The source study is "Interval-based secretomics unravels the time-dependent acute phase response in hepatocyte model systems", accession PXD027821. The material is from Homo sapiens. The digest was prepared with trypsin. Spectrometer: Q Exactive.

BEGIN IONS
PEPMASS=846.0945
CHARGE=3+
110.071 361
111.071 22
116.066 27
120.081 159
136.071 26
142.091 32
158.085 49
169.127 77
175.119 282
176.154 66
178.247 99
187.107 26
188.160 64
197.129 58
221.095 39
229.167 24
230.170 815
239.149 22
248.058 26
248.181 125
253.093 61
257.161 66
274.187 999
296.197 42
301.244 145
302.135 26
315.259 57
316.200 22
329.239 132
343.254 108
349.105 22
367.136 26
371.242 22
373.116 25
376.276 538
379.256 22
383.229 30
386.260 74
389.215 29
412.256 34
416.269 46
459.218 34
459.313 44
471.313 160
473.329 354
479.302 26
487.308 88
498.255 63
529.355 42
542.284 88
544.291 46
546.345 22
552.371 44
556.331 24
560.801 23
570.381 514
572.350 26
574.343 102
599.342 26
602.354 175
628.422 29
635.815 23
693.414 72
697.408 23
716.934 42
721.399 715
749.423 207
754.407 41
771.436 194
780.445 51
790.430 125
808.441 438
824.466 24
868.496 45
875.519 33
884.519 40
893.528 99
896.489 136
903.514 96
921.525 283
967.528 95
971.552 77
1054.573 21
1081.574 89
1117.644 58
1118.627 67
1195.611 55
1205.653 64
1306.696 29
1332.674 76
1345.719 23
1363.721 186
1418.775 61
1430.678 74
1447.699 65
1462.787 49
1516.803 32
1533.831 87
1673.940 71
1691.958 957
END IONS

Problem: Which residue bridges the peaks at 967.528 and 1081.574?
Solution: The gap comes to 114.046. The residue that fits is asparagine (N), residue mass 114.043.

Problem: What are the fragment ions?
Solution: 376.276 is y1 | 473.329 is y2 | 570.381 is y3 | 343.254 is b1 | 471.313 is b2 | 602.354 is b3 | 749.423 is b4 | 896.489 is b5 | 967.528 is b6 | 1081.574 is b7 | 1195.611 is b8 | 1332.674 is b9 | 1447.699 is b10 | 552.371 is y3-18 | 1430.678 is b10-17 | 315.259 is a1 | 868.496 is a5 | 367.136 is int. NHD | 110.071 is imm. H | 120.081 is imm. F | 230.170 is whole tag

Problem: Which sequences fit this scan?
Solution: (tmt)-LQMFFANNHDQEFDPPK(tmt) - confident

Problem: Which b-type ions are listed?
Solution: b1, b2, b3, b4, b5, b6, b7, b8, b9 and b10.